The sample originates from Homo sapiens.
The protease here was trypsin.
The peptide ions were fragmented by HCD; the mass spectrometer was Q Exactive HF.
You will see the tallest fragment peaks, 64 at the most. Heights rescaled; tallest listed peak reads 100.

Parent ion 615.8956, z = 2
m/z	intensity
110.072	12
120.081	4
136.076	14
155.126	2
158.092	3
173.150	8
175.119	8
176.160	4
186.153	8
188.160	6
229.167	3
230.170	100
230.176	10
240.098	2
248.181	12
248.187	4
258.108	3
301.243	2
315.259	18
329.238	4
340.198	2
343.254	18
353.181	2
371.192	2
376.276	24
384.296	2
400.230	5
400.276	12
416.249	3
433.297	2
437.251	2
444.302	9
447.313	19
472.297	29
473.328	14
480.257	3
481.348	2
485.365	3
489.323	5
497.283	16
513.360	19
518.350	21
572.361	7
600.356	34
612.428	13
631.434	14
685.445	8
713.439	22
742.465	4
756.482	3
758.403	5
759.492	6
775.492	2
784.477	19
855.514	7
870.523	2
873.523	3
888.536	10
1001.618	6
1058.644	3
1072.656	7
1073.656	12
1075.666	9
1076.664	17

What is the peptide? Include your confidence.
[+229.1629]-LEQLAAK[+229.1629] - 0.99

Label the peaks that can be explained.
cleaved tag	230.170
b3	600.356
b2	472.297
y1	376.276
b4	713.439
y3	518.350
b5	784.477
y2	447.313
a1	315.259
b1	343.254
y4	631.434
y6	888.536
a2	444.302
a4	685.445
a3	572.361
b6	855.514
y5	759.492
y5-NH3	742.465
int EQ	258.108
a5	756.482
y6-H2O	870.523
int EQ-H2O	240.098
int EQL	371.192
int EQL-H2O	353.181
Probable second peptide in the scan: [+229.1629]-VALVYGQM[+15.9949]NEPPGAR (3+, m/z 616.33): y1 175.119, y4 400.230, b2 400.276, y5 497.283, b3 513.360, b4 612.428, b5 775.492